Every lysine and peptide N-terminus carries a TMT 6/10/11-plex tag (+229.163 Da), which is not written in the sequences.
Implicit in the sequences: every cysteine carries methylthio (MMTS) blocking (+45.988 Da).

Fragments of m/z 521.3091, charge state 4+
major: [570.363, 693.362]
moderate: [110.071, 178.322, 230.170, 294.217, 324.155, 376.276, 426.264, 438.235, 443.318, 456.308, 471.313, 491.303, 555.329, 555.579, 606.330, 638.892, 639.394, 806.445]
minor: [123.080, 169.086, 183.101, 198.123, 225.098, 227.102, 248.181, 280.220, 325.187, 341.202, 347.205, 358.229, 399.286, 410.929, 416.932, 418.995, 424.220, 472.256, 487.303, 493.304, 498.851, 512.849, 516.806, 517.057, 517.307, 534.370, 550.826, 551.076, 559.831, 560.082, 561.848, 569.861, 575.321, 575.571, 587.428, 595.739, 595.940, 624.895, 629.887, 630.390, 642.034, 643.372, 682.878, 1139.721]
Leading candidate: KPLNIDHLSDDK
Confidence: 99%
Modified residues: only the fixed ones; Chemical formula: C84[13C]12H159N20[15N]3O27; Mass error: -0.8 ppm; Intensity explained: 62%; Taxon: Mus musculus; Observed mass: 2081.207 Da
Fragment assignments:
mz,ion
110.07,imm H
230.17,whole tag
294.22,b1++
325.19,PLN internal
376.28,y1
399.29,b3++
426.26,b7+++
456.31,b4++
472.26,y6++
491.30,y2
512.85,b5++
516.81,parent-H2O++++
517.06,parent-NH3++++
517.31,parent-NH3++++ isotope
561.85,b6-NH3++
570.36,b6++
587.43,b1
606.33,y3
629.89,b7-H2O++
630.39,b7-H2O++ isotope
638.89,b7++
639.39,b7++ isotope
693.36,y4
806.45,y5
1139.72,b6

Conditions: The sample material stems from Mus musculus. Sample details: strain: C57BL/6J; material: quadriceps muscle; extract: TiO2 phosphopeptide enrichment (acetyl-lysine flow-through); sex: male; mixed groups: young, aged, aged + Corylin, pooled reference. The peptides come from proteins digested with trypsin. Analysis was carried out on Orbitrap Fusion Lumos.